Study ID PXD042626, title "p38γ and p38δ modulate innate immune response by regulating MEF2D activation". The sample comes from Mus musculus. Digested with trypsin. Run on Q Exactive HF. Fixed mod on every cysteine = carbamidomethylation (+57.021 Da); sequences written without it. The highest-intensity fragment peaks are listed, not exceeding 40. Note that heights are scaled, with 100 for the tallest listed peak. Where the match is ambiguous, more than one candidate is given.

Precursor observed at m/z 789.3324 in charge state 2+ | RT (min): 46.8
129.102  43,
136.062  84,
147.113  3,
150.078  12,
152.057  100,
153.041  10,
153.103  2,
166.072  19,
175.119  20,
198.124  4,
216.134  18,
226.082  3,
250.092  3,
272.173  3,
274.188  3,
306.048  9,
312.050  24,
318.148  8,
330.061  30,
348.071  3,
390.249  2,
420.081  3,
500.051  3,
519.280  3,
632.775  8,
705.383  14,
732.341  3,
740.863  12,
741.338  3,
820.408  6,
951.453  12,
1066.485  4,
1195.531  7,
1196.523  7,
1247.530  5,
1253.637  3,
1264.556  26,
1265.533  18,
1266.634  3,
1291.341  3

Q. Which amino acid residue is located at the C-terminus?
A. The residue is arginine (R).

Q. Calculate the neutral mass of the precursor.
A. 1576.650 Da [(m/z − 1.00728) × 2].

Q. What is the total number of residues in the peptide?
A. 13 residues.

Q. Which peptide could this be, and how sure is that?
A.
  SKS[Phospho]EDMDSVESKR (98%)

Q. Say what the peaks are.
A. 175.119 y1, 198.124 b2-H2O, 216.134 b2, 390.249 y3, 519.280 y4, 632.775 y11-H3PO4^2, 705.383 y6, 820.408 y7, 951.453 y8, 1066.485 y9, 1195.531 y10, 1264.556 y11-H3PO4

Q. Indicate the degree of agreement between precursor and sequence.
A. The deviation from the calculated m/z of 789.3293 is +3.9 ppm.

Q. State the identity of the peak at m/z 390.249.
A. The peak at m/z 390.249 belongs to y3, i.e. the last 3 residues (SKR), charge 1+.

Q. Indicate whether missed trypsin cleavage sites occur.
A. The missed-cleavage count is 2, with no cut after K2 and K12.

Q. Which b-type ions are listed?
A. b2.